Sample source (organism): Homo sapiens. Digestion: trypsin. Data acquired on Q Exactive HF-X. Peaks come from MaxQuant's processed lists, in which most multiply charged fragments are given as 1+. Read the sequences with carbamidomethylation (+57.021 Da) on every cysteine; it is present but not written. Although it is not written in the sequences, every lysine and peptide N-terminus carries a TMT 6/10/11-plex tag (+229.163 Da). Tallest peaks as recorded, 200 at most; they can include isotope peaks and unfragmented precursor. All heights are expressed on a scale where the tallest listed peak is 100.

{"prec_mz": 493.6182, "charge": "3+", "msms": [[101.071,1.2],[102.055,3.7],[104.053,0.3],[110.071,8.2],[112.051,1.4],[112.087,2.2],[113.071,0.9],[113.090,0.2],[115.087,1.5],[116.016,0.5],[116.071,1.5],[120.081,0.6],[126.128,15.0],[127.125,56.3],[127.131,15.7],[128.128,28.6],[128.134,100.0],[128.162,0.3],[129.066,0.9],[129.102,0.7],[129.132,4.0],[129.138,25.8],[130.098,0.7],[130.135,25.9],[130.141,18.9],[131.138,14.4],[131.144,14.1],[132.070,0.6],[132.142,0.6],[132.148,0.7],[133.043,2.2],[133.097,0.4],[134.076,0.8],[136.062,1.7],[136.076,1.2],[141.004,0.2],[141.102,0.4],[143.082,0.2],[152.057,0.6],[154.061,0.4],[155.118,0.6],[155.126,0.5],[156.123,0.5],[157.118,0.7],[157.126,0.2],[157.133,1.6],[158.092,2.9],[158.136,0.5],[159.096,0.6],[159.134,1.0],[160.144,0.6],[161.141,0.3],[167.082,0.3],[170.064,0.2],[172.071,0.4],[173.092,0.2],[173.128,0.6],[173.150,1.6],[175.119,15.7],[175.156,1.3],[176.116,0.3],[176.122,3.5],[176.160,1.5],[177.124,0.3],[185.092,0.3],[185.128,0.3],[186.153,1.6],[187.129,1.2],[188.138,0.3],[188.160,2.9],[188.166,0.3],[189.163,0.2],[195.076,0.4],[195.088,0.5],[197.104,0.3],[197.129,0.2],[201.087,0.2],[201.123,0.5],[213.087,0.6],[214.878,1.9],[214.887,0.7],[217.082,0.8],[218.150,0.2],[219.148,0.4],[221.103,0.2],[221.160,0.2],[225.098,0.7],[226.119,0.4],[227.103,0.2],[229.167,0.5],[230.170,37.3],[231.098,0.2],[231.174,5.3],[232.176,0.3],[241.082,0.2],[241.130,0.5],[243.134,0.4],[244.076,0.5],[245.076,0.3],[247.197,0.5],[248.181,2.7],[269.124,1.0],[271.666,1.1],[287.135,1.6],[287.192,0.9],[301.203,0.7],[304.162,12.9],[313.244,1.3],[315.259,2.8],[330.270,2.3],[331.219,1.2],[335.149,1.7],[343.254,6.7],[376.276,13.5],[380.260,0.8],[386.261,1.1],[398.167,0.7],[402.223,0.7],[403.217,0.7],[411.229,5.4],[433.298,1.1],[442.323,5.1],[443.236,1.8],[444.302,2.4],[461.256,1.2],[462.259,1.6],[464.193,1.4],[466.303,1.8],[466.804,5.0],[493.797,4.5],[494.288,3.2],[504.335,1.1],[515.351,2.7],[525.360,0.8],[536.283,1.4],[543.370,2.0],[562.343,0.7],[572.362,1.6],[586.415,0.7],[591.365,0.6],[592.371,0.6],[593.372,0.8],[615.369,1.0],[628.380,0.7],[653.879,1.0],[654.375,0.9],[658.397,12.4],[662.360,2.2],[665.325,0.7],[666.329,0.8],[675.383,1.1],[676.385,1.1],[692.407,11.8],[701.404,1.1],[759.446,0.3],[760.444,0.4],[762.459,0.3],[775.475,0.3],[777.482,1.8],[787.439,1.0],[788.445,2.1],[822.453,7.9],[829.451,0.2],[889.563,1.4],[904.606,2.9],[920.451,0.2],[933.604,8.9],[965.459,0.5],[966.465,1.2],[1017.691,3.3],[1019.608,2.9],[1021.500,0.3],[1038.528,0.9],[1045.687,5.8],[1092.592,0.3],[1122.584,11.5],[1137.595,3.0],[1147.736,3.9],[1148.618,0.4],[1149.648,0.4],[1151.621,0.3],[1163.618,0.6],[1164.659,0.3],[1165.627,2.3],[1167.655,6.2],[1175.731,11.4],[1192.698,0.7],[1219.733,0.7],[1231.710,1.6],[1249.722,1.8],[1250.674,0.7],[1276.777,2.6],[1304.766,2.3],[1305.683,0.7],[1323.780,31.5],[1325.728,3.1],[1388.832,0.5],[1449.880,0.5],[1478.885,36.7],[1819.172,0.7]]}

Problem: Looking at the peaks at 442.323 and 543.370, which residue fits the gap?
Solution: The spacing of 101.047 matches threonine (T), whose residue mass is 101.048.

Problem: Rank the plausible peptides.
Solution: LVTDECRK - secure

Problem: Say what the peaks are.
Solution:
102.055,immonium E
112.087,immonium R-NH3
113.090,immonium R-NH3 isotope
126.128,tag reporter
127.125,tag reporter
127.131,tag reporter
128.128,tag reporter
128.134,tag reporter
129.132,tag reporter
129.138,tag reporter
130.135,tag reporter
130.141,tag reporter
131.138,tag reporter
131.144,tag reporter
132.142,tag reporter isotope
132.148,tag reporter isotope
133.043,immonium C(cam)
230.170,intact tag
231.174,intact tag isotope
232.176,intact tag 2nd isotope
315.259,a1
343.254,b1
376.276,y1
402.223,y4-H2O^2
411.229,y4^2
442.323,b2
515.351,y2-NH3
525.360,b3-H2O
543.370,b3
658.397,b4
675.383,y3-NH3
692.407,y3
759.446,a5
787.439,b5

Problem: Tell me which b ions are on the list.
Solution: b1, b2, b3, b4 and b5.

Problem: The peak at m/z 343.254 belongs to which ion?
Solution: The peak at m/z 343.254 comes from b1, that is, the first residue (L), charge 1+.